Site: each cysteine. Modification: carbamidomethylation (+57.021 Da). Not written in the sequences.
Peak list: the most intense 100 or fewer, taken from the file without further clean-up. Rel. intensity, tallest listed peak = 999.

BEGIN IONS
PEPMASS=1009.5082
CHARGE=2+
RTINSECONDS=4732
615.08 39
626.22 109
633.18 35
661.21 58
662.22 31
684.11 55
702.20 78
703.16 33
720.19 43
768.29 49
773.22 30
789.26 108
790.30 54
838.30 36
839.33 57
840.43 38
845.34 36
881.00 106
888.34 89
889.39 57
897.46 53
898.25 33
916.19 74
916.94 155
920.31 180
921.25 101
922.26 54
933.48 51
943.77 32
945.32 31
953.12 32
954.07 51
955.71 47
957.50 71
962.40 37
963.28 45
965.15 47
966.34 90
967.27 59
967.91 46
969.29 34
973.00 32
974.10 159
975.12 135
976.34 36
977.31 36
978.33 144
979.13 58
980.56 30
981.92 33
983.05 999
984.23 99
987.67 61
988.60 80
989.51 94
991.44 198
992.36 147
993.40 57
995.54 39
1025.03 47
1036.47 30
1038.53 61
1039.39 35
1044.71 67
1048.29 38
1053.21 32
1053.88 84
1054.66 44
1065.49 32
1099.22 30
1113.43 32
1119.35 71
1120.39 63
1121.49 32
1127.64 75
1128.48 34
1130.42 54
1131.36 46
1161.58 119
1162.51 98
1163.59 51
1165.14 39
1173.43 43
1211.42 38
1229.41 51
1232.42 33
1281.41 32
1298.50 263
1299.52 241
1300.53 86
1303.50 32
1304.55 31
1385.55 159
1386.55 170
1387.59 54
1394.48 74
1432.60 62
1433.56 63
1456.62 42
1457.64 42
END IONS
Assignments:
661.21 → y5
789.26 → y6 +Q
1298.50 → y11
1385.55 → y12 +S
1456.62 → y13 +A
881.00 → y16 2+ +CGS
966.34 → y18 2+ +VA
633.18 → b7
720.19 → b8 +S
1229.41 → b13
615.08 → b7-H2O
702.20 → b8-H2O
1211.42 → b13-H2O
888.34 → y7 or b10
662.22 → y5 M+1
703.16 → b8-H2O M+1
790.30 → y6 M+1
1299.52 → y11 M+1
1386.55 → y12 M+1
1457.64 → y13 M+1
Candidates, best first:
  SVACGSASPAELVQCLLQK - 99%
Chemical formula: C84H144N24O29S2 | Mass error: +2.3 ppm | Explained intensity: 23% | Bond coverage: 7 of 18 | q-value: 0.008 | Cleavage: one end was not made by the enzyme

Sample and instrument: Experimental condition: material: liver. The digesting enzyme was trypsin. Ions fragmented via CID. The fragment scans are low resolution (about ±0.5 m/z).